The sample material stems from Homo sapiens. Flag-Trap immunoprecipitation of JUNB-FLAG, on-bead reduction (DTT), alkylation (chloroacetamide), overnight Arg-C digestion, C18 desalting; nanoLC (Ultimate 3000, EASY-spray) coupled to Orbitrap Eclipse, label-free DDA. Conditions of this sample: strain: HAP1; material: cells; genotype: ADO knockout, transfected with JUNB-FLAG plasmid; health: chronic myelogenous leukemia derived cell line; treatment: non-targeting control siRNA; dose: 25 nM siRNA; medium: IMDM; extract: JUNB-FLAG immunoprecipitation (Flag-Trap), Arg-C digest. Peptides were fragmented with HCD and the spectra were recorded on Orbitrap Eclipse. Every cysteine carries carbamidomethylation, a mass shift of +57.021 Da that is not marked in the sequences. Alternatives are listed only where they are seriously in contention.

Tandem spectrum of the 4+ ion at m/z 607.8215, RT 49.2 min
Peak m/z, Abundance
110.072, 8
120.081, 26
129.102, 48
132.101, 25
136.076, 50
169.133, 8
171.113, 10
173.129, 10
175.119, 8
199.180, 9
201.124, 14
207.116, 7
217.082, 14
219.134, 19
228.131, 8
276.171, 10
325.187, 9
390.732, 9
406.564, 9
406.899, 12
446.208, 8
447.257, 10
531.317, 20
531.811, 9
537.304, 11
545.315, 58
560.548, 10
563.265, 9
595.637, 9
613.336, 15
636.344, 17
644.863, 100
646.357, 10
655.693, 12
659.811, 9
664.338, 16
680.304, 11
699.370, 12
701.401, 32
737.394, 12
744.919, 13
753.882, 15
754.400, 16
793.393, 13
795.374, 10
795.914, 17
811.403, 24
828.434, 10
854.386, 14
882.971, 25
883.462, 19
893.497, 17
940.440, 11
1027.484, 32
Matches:
1. ASQKKHVNPVQALSEFKAMDSI: 90%
Mods: none
Molecular formula: C106H174N30O33S
Precursor error: -0.5 ppm
Intensity explained: 57%
Bond coverage: 10 of 21
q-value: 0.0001
Species: Homo sapiens
Neutral mass: 2427.257 Da
Fragment matches: 132.10 is y1 +I, 219.13 is y2 +S, 664.34 is y6, 811.40 is y7 +F, 940.44 is y8 +E, 1027.48 is y9 +S, 893.50 is b8, 447.26 is b8^2, 545.32 is b10^2 +PV, 406.56 is b11^3 +Q, 644.86 is b12^2 +A, 701.40 is b13^2 +L, 744.92 is b14^2 +S, 882.97 is b16^2 +EF, 737.39 is b20^3, 201.12 is y2-18, 793.39 is y7-18, 636.34 is b12-17^2, 217.08 is int(SE), 276.17 is int(FK), 325.19 is int(PVQ), 446.21 is int(KAMD), 110.07 is imm H, 120.08 is imm F, 406.90 is b11^3 13C